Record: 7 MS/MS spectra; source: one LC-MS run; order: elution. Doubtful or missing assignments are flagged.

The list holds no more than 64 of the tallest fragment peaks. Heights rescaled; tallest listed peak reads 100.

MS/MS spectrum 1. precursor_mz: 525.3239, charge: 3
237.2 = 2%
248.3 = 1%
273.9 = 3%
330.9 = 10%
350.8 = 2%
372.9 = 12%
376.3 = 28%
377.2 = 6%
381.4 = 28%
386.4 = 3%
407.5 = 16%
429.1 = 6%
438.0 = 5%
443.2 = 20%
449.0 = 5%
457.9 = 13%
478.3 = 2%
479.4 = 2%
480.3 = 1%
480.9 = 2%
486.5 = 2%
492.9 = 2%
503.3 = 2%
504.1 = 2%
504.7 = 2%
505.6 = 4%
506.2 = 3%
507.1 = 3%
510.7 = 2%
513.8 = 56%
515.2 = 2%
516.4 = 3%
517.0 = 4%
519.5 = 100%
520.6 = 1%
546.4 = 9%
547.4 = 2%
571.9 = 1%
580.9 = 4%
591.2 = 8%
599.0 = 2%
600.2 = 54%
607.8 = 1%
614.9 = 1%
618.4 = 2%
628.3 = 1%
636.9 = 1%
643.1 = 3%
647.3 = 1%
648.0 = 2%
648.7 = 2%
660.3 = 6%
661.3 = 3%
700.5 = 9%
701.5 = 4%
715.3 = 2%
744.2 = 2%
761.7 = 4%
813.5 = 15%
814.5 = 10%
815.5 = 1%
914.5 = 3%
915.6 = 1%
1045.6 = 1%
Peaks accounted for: precursor-H2O 3+ (519.5), b8 2+ (600.2), y1 (376.3), y4 2+ (381.4), b5 2+ (407.5), b5 (813.5), b6 2+ (457.9), y3 2+ (330.9), b5 M+1 (814.5), b4 (700.5), y2 (546.4), y3 (660.3), y1 M+1 (377.2), y5 2+ (438.0), b4 M+1 (701.5), y2 2+ (273.9), b6 (914.5), y3 M+1 (661.3), y6-H2O 2+ (478.3), y2 M+1 (547.4), b6 M+1 (915.6)
Possible peptides:
* (+229.16)-LEEVLTNK(+42.01)K(+229.16): 99%
Explained intensity: 64%
Precursor neutral mass: 1572.950 Da

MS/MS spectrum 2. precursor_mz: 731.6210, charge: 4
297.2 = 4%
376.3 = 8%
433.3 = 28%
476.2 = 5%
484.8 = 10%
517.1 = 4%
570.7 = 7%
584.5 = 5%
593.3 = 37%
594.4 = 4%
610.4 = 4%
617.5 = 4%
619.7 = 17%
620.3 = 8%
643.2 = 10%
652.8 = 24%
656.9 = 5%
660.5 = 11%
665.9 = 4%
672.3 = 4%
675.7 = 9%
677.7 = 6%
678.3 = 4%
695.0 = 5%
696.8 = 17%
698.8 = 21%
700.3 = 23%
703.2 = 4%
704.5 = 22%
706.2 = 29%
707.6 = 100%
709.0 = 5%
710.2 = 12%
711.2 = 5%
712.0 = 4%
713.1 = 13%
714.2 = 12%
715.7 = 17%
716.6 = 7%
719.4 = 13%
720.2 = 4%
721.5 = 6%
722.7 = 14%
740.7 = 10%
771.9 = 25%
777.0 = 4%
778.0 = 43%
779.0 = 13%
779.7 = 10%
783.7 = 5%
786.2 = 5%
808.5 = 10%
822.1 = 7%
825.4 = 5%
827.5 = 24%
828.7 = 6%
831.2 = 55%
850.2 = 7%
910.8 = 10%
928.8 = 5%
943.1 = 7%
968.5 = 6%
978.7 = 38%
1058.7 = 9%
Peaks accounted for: b19 3+ (831.2), b18 3+ (778.0), b15 2+ (978.7), y3 (593.3), b16 3+ (706.2), y2 (433.3), b15 3+ (652.8), y6 2+ or b11 3+ (484.8), y5 (808.5), b16 2+ (1058.7), y1 (376.3), y6 (968.5), y4 (721.5), y3 M+1 (594.4), y9 2+ (672.3), y3 2+ (297.2)
Possible peptides:
* (+229.16)-YLVALGHAYHPEEFVC(+57.02)SQC(+57.02)GK(+229.16): 95%
Explained intensity: 37%
Precursor neutral mass: 2922.455 Da

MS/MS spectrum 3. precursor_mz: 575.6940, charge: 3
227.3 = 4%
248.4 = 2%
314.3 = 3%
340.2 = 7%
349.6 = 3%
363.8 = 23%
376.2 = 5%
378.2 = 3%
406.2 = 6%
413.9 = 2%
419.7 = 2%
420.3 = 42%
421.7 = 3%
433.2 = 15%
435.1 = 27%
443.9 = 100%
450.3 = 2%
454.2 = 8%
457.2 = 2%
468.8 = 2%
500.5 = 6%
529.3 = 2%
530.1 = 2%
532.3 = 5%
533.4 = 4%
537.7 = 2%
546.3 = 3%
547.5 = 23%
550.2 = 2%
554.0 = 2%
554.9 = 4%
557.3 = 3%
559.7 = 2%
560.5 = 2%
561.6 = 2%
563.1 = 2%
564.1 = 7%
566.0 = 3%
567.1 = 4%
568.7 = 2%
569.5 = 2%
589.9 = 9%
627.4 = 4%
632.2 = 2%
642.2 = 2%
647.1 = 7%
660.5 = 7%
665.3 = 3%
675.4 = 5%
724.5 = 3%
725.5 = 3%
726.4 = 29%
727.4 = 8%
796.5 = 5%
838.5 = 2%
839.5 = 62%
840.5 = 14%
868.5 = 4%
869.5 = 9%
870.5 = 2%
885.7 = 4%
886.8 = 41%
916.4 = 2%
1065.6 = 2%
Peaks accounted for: y6 2+ (443.9), b6 (839.5), b6 2+ (420.3), b5 (726.4), y6-H2O 2+ or y6-NH3 2+ (435.1), y3 (547.5), b5 2+ (363.8), y2 (433.2), b6 M+1 (840.5), y6-NH3 (869.5), b9 2+ (589.9), b5 M+1 (727.4), y4 (660.5), b10 2+ (647.1), y7 2+ (500.5), y1 (376.2), b11 2+ (675.4), b4 (627.4), y6-H2O (868.5), b4 2+ (314.3), y3-H2O (529.3), b8 (1065.6), y6-NH3 M+1 (870.5), b3 (457.2)
Possible peptides:
* (+229.16)-AVGK(+42.01)VIPELNGK(+229.16): 99%
Explained intensity: 72%
Precursor neutral mass: 1724.060 Da

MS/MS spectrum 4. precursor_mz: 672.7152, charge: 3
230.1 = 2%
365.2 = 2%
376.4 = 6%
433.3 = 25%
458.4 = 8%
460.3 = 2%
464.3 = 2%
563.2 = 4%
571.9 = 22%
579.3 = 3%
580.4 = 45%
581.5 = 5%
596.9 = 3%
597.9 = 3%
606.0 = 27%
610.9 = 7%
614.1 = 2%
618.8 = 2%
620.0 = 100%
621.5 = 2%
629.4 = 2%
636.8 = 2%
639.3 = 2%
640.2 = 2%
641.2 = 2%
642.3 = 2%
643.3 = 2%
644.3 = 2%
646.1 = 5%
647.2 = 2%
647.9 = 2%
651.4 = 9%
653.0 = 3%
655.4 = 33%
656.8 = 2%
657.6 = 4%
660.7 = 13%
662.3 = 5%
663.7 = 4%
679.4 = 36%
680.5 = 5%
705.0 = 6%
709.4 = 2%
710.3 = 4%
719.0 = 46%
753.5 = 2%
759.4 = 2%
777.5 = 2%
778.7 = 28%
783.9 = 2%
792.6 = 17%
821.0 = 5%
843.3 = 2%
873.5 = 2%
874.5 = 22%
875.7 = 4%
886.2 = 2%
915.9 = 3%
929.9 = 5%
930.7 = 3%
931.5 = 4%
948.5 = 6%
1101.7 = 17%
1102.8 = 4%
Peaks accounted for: b8 2+ (620.0), b10 2+ (719.0), y3 (580.4), y4 (679.4), y5 (778.7), y2 (433.3), y8 2+ (571.9), b5 (874.5), b7 (1101.7), b11 2+ (792.6), b9-H2O 2+ (660.7), y6 2+ (458.4), b8-H2O 2+ (610.9), y1 (376.4), y3 M+1 (581.5), y4 M+1 (680.5), b12 2+ (821.0), b7 M+1 (1102.8), b6 (931.5), b5 M+1 (875.7), b4 (759.4), b2 (460.3), y9 2+ (629.4)
Possible peptides:
* (+229.16)-TEWLDGK(+42.01)HVVFGK(+229.16): 99%
Explained intensity: 71%
Precursor neutral mass: 2015.124 Da

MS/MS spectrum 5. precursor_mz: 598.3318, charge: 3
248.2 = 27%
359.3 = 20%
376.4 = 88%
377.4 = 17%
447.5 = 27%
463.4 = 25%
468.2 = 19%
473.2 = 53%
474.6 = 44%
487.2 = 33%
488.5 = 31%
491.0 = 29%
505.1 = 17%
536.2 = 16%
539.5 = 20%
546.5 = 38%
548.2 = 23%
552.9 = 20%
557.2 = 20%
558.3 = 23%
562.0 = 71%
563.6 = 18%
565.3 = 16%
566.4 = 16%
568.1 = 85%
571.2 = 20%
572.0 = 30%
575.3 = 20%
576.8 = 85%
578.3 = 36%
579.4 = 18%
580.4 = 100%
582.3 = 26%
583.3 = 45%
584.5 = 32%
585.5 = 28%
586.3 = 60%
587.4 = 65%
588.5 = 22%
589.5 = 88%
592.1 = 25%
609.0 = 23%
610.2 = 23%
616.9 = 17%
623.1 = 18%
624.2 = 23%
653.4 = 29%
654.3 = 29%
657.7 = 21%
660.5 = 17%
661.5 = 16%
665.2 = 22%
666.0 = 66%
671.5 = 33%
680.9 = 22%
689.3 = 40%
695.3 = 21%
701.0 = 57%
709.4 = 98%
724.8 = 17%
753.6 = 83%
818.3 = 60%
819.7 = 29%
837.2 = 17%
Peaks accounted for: none
Possible peptides: not identified
Precursor neutral mass: 1791.974 Da

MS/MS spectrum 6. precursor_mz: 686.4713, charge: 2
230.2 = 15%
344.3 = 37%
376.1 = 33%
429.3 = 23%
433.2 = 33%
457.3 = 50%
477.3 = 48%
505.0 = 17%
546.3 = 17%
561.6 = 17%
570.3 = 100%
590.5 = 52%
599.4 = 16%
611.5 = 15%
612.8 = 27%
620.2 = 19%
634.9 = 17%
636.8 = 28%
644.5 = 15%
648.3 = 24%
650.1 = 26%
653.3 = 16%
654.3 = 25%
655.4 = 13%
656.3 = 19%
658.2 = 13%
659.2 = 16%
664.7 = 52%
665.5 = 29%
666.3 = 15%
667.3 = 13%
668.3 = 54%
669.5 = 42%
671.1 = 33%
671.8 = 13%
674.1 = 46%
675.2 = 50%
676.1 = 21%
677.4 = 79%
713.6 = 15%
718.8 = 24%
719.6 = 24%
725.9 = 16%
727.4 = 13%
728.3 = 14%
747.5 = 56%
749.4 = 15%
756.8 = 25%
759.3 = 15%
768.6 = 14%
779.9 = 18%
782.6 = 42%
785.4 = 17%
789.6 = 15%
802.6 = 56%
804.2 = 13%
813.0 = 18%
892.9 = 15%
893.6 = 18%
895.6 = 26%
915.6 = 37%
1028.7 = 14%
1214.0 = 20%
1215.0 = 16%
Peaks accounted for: b3 (570.3), precursor-H2O 2+ (677.4), y5 (802.6), y3 (590.5), b2 (457.3), y2 (477.3), b5 (782.6), b1 (344.3), y6 (915.6), y1 (376.1), b6 (895.6), a2 (429.3), y7 (1028.7)
Possible peptides:
* (+229.16)-NILIVLTK(+229.16): 75%
Precursor neutral mass: 1370.928 Da

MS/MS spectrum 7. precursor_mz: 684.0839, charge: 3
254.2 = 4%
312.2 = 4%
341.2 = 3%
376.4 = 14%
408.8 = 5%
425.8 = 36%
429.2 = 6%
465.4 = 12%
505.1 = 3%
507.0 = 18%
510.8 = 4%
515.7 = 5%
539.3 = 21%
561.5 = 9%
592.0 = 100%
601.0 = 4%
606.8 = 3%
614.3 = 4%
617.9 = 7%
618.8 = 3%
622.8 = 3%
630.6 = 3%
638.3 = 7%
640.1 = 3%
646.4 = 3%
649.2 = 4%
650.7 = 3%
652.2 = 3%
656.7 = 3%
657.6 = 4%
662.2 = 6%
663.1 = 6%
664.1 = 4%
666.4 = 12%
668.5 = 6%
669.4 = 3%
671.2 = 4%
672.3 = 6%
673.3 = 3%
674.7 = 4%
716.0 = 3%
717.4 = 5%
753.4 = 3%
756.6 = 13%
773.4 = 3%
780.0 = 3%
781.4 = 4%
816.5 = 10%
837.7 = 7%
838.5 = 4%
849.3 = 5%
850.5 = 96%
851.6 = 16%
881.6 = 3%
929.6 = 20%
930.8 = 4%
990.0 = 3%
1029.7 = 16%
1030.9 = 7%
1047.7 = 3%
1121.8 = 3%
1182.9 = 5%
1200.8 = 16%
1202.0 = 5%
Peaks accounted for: b8-H2O 2+ (592.0), y5 (850.5), y5 2+ (425.8), y2 (539.3), b6 (929.6), b7-H2O 2+ (507.0), y5 M+1 (851.6), b8 (1200.8), y1 (376.4), b11 2+ (756.6), b6 2+ (465.4), b5 (816.5), y7 2+ (561.5), y8 2+ (617.9), y3 (638.3), b8 M+1 (1202.0), b4 (717.4), b8 2+ (601.0), y6 2+ (510.8), y4 (753.4), y7 (1121.8)
Possible peptides:
* (+229.16)-NILFVITK(+42.01)PDVYK(+229.16): 99%
Explained intensity: 69%
Precursor neutral mass: 2049.230 Da

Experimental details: Taxonomy: Homo sapiens. Paired high grade serous ovarian cancer cell lines taken from three patients before and after acquiring platinum resistance were treated with carboplatin (8 and 24 hours) or vehicle, in biological triplicate, and profiled by multiomics to find pathways linked to resistance. These runs are the acetylome of the cell lines, multiplexed as six TMT-10plex groups, each with a pooled bridge channel. Peptides were produced with trypsin as the protease. MS/MS on Orbitrap Fusion, fragmentation by CID. Low-resolution MS/MS; allow 0.5 m/z on fragment masses.